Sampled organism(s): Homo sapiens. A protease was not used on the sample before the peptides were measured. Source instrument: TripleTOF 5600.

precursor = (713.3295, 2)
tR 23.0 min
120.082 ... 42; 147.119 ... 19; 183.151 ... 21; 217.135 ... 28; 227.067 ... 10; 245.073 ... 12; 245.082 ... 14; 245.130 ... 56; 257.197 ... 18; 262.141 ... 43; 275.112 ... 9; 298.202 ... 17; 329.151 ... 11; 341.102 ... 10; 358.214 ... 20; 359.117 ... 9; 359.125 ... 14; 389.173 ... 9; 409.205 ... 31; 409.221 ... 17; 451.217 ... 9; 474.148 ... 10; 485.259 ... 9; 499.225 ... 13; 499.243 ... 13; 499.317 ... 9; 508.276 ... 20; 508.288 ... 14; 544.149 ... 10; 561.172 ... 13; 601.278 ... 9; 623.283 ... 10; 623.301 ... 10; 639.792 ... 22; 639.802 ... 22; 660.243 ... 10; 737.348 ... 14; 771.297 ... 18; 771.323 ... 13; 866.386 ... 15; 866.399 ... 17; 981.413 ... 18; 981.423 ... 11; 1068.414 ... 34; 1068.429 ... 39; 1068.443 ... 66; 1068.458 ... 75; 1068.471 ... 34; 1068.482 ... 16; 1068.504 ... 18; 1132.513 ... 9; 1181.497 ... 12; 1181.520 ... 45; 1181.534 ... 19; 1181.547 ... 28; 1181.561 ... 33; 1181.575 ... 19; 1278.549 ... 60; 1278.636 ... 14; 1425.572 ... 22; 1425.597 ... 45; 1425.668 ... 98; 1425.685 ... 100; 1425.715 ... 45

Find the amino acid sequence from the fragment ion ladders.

For the precursor at m/z 713.3295 in charge state 2+, the neutral mass is 1424.644 Da.

The y-ion series, read from the C-terminus, with a start of 19.018 (water plus a proton):
y2 262.141: +243.123 = a gap, perhaps D + K, or R + S
y3 409.205: +147.064 = F
y4 508.276: +99.071 = V
y5 623.301: +115.025 = D
y6 737.348: +114.047 = N
y7 866.386: +129.038 = E
y8 981.413: +115.027 = D
y9 1068.443: +87.030 = S
y10 1181.534: +113.091 = L/I
How far from the last y ion to MH+? 244.12 = a gap, perhaps F + P, or L/I + M

Series: b; read from: N-terminus; start: a proton (1.007):
b2 245.130: +244.123 = a gap, perhaps F + P, or L/I + M
b3 358.214: +113.084 = L/I

Partial sequence: [gap 244.123]LSDENDVF[gap 243.123]. Each L may be isoleucine.

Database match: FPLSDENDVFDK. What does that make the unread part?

244.123: FP, 244.121 by calculation
243.123: DK, 243.122 by calculation
The peptide's calculated mass is 1424.646 Da.

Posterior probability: 99%
Fragment assignments:
120.082	immonium F
217.135	a2
245.130	b2
262.141	y2
358.214	b3
359.117	internal-DEN
409.205	y3
474.148	internal-DEND
508.276	y4
623.301	y5
639.792	y11 2+
737.348	y6
866.386	y7
981.413	y8
1068.443	y9
1181.534	y10